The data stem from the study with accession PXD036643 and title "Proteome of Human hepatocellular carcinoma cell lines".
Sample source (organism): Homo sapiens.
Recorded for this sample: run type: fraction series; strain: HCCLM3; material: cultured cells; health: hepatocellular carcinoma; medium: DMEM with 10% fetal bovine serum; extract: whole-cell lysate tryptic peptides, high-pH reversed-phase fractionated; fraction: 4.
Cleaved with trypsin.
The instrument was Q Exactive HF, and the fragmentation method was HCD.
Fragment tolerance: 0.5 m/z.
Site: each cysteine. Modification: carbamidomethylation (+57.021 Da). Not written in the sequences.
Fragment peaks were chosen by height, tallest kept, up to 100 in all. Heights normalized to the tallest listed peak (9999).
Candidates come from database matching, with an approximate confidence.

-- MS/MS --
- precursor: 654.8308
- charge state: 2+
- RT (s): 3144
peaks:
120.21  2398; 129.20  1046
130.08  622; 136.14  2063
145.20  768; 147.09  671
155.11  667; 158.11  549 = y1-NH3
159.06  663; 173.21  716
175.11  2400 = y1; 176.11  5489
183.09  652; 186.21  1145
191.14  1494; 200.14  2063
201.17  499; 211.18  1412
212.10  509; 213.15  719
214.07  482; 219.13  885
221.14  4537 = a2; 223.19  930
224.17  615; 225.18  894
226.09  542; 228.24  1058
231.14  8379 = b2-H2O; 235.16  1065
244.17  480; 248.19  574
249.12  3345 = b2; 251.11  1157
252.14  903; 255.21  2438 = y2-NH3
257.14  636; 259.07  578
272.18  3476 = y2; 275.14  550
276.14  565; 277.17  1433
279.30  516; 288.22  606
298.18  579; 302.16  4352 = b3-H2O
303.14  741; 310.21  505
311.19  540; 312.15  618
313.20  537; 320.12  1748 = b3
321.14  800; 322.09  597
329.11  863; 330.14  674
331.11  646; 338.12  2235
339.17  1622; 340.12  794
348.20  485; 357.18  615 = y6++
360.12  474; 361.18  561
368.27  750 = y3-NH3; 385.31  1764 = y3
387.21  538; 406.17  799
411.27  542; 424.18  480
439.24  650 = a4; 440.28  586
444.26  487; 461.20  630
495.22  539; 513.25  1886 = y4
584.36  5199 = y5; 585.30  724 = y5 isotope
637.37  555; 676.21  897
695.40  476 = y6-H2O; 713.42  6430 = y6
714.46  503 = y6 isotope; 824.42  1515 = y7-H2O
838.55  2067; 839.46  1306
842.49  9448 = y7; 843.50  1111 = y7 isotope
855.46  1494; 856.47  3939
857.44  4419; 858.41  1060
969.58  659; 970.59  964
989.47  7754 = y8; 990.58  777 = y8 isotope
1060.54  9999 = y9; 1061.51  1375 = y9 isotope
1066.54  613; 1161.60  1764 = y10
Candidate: FTAFEEAQLPR (firm)
Modified residues: none; Chemical formula: C60H89N15O18; Theoretical neutral mass: 1307.6510 Da; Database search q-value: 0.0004; From protein: Coiled-coil domain-containing protein 124 (CCDC124, Q96CT7); Location: 173-183; Taxon: Homo sapiens; Residues the ladder does not order: none